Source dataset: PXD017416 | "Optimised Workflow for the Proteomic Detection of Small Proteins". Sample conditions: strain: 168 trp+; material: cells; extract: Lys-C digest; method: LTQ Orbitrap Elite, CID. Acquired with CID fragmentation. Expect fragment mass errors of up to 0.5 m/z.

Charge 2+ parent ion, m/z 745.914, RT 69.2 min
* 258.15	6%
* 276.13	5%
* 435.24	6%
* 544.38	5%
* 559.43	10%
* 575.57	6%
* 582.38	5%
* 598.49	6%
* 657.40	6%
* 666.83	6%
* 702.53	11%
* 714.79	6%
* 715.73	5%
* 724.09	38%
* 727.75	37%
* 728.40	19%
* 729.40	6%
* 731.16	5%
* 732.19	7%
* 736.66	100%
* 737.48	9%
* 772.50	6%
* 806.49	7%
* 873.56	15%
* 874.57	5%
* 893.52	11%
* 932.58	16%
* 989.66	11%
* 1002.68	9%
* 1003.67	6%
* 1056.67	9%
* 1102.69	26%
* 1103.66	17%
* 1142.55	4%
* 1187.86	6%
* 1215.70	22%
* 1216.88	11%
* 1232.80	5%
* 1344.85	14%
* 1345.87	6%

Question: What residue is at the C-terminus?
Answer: Lysine (K)

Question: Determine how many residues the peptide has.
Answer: It has 13 residues.

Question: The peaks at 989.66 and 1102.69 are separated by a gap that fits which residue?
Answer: The spacing of 113.03 matches leucine or isoleucine (L/I), whose residue mass is 113.08.

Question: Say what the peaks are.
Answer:
276.13 → y2
559.43 → y5
575.57 → y10++
932.58 → b8
989.66 → b9
1102.69 → b10
1215.70 → b11
1344.85 → b12
258.15 → y2-H2O
1187.86 → a11
736.66 → p-H2O++
1103.66 → b10 iso1
1216.88 → b11 iso1
1345.87 → b12 iso1

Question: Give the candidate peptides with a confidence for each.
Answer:
#1 VIERFSAEGIIEK: confident, 99%

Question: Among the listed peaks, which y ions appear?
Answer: y2, y5 and y10.

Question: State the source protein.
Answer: Heme-degrading monooxygenase HmoA (hmoA, O31534), residues 18 to 30.

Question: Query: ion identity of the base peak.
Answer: Assignment for m/z 736.66: p-H2O++, i.e. the whole peptide after loss of water.

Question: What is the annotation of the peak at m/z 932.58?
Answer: At m/z 932.58 the ion is b8, which denotes the first 8 residues (VIERFSAE), charge 1+.